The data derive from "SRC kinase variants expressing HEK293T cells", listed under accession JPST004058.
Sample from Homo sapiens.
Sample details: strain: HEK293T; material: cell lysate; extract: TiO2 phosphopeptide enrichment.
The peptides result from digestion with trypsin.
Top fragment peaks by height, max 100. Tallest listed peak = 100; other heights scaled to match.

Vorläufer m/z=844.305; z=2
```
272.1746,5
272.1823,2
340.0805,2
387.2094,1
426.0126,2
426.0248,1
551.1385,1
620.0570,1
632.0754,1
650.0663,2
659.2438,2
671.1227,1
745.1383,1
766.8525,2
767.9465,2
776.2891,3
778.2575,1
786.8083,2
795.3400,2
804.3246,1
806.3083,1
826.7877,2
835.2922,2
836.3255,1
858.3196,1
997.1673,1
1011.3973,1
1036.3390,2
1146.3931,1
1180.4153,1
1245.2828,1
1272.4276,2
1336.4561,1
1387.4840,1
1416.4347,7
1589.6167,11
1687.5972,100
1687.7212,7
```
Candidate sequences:
#1 HYDQDY[Phospho]Y[Phospho]RDPR (0.85)
Calculated monoisotopic mass: 1686.5865 Da; Explained intensity: 65%; From protein: Msx2-interacting protein (SPEN, Q96T58); Taxon: Homo sapiens; Observed mass: 1686.595 Da
Ions assigned: parent at 1687.60 | b9 at 1416.43 | y2 at 272.17 | b5 at 659.24 | parent-H2O^2 at 835.29 | y8 at 1272.43 | y9 at 1387.48